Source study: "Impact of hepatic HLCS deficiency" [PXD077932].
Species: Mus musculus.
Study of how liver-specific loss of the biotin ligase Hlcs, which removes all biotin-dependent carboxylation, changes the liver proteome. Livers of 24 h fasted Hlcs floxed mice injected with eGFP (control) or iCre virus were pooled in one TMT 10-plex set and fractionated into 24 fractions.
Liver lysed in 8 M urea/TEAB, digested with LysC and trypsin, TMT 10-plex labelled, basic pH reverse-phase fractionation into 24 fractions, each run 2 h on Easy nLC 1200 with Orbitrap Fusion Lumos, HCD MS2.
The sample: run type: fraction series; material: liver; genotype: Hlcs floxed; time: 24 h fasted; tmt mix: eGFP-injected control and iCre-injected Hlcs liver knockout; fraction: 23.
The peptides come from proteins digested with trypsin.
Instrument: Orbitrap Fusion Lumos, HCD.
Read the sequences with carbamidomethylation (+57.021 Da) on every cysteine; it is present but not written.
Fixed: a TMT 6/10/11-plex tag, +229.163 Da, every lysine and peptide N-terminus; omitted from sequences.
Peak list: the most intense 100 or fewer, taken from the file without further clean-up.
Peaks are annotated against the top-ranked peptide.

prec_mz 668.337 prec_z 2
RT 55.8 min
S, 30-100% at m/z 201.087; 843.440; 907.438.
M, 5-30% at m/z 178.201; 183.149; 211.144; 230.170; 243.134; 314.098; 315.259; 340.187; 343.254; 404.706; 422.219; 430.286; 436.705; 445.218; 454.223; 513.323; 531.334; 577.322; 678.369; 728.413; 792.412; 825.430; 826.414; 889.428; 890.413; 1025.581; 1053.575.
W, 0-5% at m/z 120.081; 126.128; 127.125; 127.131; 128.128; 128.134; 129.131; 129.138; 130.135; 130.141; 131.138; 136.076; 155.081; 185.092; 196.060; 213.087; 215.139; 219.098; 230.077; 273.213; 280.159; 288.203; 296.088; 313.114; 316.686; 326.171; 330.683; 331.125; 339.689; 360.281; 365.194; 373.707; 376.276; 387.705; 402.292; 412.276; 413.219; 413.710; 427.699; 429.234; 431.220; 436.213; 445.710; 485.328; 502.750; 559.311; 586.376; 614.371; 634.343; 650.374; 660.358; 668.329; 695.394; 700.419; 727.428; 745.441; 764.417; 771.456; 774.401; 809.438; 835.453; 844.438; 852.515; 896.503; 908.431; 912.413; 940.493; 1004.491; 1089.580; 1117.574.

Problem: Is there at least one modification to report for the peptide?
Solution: Yes: oxidation on M3.

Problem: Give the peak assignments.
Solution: 219.098 = y2 +EA, 429.234 = y4 +PL, 343.254 = b1 +L, 430.286 = b2 +S, 577.322 = b3 +M(+15.99), 678.369 = b4 +T, 792.412 = b5 +N, 907.438 = b6 +D, 1004.491 = b7 +P, 1117.574 = b8 +L, 201.087 = y2-H2O, 412.276 = b2-H2O, 513.323 = b3-CH4SO, 559.311 = b3-H2O, 614.371 = b4-CH4SO, 660.358 = b4-H2O, 728.413 = b5-CH4SO, 774.401 = b5-H2O, 843.440 = b6-CH4SO, 889.428 = b6-H2O, 890.413 = b6-NH3, 940.493 = b7-CH4SO, 1053.575 = b8-CH4SO, 315.259 = a1, 402.292 = a2, 650.374 = a4, 764.417 = a5, 1089.580 = a8, 313.114 = int. TND-H2O, 326.171 = int. DPL, 331.125 = int. TND, 340.187 = int. PLE, 230.170 = cleaved tag, 126.128 = reporter ion, 127.125 = reporter ion, 127.131 = reporter ion, 128.128 = reporter ion, 128.134 = reporter ion, 129.131 = reporter ion, 129.138 = reporter ion, 130.135 = reporter ion, 130.141 = reporter ion, 131.138 = reporter ion, 844.438 = b6-CH4SO isotope

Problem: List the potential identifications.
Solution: LSM(+15.99)TNDPLEA [near certain]

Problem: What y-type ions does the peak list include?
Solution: y2 and y4.